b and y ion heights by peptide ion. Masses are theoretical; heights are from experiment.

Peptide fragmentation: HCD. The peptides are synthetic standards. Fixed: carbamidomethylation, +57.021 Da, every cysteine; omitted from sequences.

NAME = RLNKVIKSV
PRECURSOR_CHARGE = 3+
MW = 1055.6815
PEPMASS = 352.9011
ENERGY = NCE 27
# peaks
(724.483 26%) <b6>; (673.461 2%) <y6>; (611.399 15%) <b5>; (545.366 19%) <y5>; (512.330 100%) <b4>; (470.309 17%) <b8^2+>; (446.297 67%) <y4>; (426.793 34%) <b7^2+>; (384.235 35%) <b3>; (362.745 6%) <b6^2+>;
(337.234 3%) <y6^2+>; (333.213 38%) <y3>; (306.203 48%) <b5^2+>; (273.186 9%) <y5^2+>; (270.192 23%) <b2>; (256.669 3%) <b4^2+>; (223.652 1%) <y4^2+>; (205.118 12%) <y2>; (118.086 12%) <y1>
END

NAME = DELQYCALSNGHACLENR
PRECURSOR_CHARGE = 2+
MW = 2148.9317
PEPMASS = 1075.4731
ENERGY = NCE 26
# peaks
(1501.663 16%) <y13>; (1459.627 15%) <b13>; (1388.590 17%) <b12>; (1270.596 41%) <y11>; (1157.512 100%) <y10>; (1070.480 22%) <y9>; (1017.960 22%) <y17^2+>; (956.437 41%) <y8>; (953.438 46%) <y16^2+>; (896.896 21%) <y15^2+>;
(880.351 17%) <b7>; (832.867 42%) <y14^2+>; (762.356 36%) <y6>; (751.335 14%) <y13^2+>; (691.319 50%) <y5>; (531.289 10%) <y4>; (486.219 15%) <b4>; (418.204 14%) <y3>; (358.161 16%) <b3>; (289.162 43%) <y2>;
(245.077 15%) <b2>; (175.119 11%) <y1>
END

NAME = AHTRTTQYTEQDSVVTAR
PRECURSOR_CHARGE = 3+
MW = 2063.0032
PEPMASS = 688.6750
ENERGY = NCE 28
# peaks
(1189.560 33%) <b10>; (1105.548 36%) <y10>; (1060.517 30%) <b9>; (1004.501 62%) <y9>; (959.469 55%) <b8>; (928.461 68%) <y16^2+>; (875.458 73%) <y8>; (796.406 73%) <b7>; (747.400 100%) <y7>; (659.313 64%) <b11^2+>;
(632.373 92%) <y6>; (595.283 35%) <b10^2+>; (530.762 53%) <b9^2+>; (480.238 77%) <b8^2+>; (466.252 33%) <b4>; (446.272 58%) <y4>; (398.707 97%) <b7^2+>; (347.204 35%) <y3>; (209.103 71%) <b2>; (175.119 43%) <y1>
END

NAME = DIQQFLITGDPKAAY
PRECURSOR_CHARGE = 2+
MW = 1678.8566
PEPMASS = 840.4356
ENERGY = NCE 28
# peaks
(1498.790 2%) <b14>; (1451.753 2%) <y13>; (1427.753 2%) <b13>; (1323.694 11%) <y12>; (1195.636 23%) <y11>; (1131.568 2%) <b10>; (1048.567 37%) <y10>; (1016.541 1%) <b9>; (959.520 8%) <b8>; (935.483 47%) <y9>;
(858.472 17%) <b7>; (822.399 62%) <y8>; (749.899 3%) <b14^2+>; (745.388 35%) <b6>; (726.380 6%) <y13^2+>; (721.352 30%) <y7>; (714.380 4%) <b13^2+>; (664.330 6%) <y6>; (662.351 1%) <y12^2+>; (632.304 49%) <b5>;
(598.322 1%) <y11^2+>; (549.303 100%) <y5>; (485.235 26%) <b4>; (452.250 3%) <y4>; (357.177 27%) <b3>; (324.155 2%) <y3>; (253.118 5%) <y2>; (229.118 15%) <b2>; (182.081 10%) <y1>
END

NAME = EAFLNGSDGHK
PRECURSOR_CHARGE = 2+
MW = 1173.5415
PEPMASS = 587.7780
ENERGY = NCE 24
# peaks
(1028.443 5%) <b10>; (974.469 23%) <y9>; (834.363 2%) <b8>; (827.401 51%) <y8>; (714.317 100%) <y7>; (632.304 1%) <b6>; (600.274 48%) <y6>; (575.282 4%) <b5>; (543.252 6%) <y5>; (523.257 16%) <y10^2+>;
(487.738 67%) <y9^2+>; (461.239 9%) <b4>; (456.220 4%) <y4>; (414.204 13%) <y8^2+>; (357.662 4%) <y7^2+>; (348.155 40%) <b3>; (341.193 9%) <y3>; (284.172 2%) <y2>; (201.087 31%) <b2>; (147.113 6%) <y1>
END

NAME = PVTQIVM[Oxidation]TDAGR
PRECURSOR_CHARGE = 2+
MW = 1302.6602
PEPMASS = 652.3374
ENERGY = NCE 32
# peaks
(1206.615 10%) <y11>; (1107.546 74%) <y10>; (1006.499 27%) <y9>; (878.440 57%) <y8>; (765.356 87%) <y7>; (666.288 45%) <y6>; (638.387 8%) <b6>; (554.277 10%) <y10^2+>; (539.319 23%) <b5>; (519.252 25%) <y5>;
(503.753 3%) <y9^2+>; (439.724 9%) <y8^2+>; (426.235 57%) <b4>; (418.204 11%) <y4>; (303.178 58%) <y3>; (298.176 48%) <b3>; (232.140 6%) <y2>; (197.128 100%) <b2>; (175.119 21%) <y1>
END

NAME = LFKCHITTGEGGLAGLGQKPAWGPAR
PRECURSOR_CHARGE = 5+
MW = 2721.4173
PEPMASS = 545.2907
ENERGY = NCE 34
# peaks
(1301.631 5%) <b12>; (882.494 14%) <y8>; (754.399 100%) <y7>; (711.404 10%) <y14^2+>; (707.861 16%) <b13^2+>; (689.367 12%) <b20^3+>; (686.344 9%) <b5>; (657.347 15%) <y6>; (654.862 31%) <y13^2+>; (651.319 57%) <b12^2+>;
(622.808 13%) <b11^2+>; (619.344 62%) <y12^2+>; (614.317 10%) <b18^3+>; (594.298 8%) <b10^2+>; (590.833 15%) <y11^2+>; (586.310 19%) <y5>; (534.291 60%) <y10^2+>; (441.751 14%) <y8^2+>; (400.230 26%) <y4>; (377.703 5%) <y7^2+>;
(343.209 9%) <y3>; (261.160 12%) <b2>; (246.156 4%) <y2>; (175.119 31%) <y1>; (172.108 3%) <y3^2+>
END

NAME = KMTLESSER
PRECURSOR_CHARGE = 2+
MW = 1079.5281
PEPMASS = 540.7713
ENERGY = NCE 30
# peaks
(952.440 100%) <y8>; (906.424 3%) <b8>; (821.400 75%) <y7>; (777.381 3%) <b7>; (720.352 21%) <y6>; (607.268 17%) <y5>; (478.226 16%) <y4>; (411.204 2%) <y7^2+>; (391.194 2%) <y3>; (389.194 2%) <b7^2+>;
(260.143 8%) <b2>; (175.119 26%) <y1>
END

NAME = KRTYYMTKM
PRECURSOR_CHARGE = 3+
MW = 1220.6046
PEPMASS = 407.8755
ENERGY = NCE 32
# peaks
(944.466 8%) <b7>; (843.418 17%) <b6>; (712.378 30%) <b5>; (673.305 11%) <y5>; (549.314 31%) <b4>; (547.262 7%) <y8^2+>; (536.784 5%) <b8^2+>; (510.241 51%) <y4>; (422.213 3%) <b6^2+>; (386.251 9%) <b3>;
(379.201 75%) <y3>; (356.692 6%) <b5^2+>; (285.203 8%) <b2>; (278.153 100%) <y2>; (255.624 3%) <y4^2+>; (193.629 4%) <b3^2+>; (150.058 94%) <y1>
END

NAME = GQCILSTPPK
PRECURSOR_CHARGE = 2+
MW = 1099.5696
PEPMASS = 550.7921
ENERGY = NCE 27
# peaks
(954.471 1%) <b9>; (915.497 100%) <y8>; (760.366 3%) <b7>; (755.466 44%) <y7>; (659.318 2%) <b6>; (642.382 71%) <y6>; (572.286 5%) <b5>; (529.298 36%) <y5>; (522.281 3%) <y9^2+>; (459.202 9%) <b4>;
(458.252 29%) <y8^2+>; (442.266 16%) <y4>; (346.118 42%) <b3>; (341.218 100%) <y3>; (244.166 12%) <y2>; (186.087 66%) <b2>; (147.113 5%) <y1>
END

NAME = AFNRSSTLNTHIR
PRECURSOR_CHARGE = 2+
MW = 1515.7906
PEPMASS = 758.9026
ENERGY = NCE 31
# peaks
(1342.686 31%) <b12>; (1229.602 15%) <b11>; (1092.543 26%) <b10>; (1028.548 64%) <y9>; (991.496 18%) <b9>; (941.516 16%) <y8>; (877.453 9%) <b8>; (854.484 17%) <y7>; (753.437 15%) <y6>; (671.847 17%) <b12^2+>;
(649.850 8%) <y11^2+>; (640.353 11%) <y5>; (615.305 42%) <b11^2+>; (592.828 10%) <y10^2+>; (546.775 9%) <b10^2+>; (526.310 11%) <y4>; (489.257 24%) <b4>; (425.262 17%) <y3>; (288.203 14%) <y2>; (219.113 15%) <b2>;
(175.119 100%) <y1>
END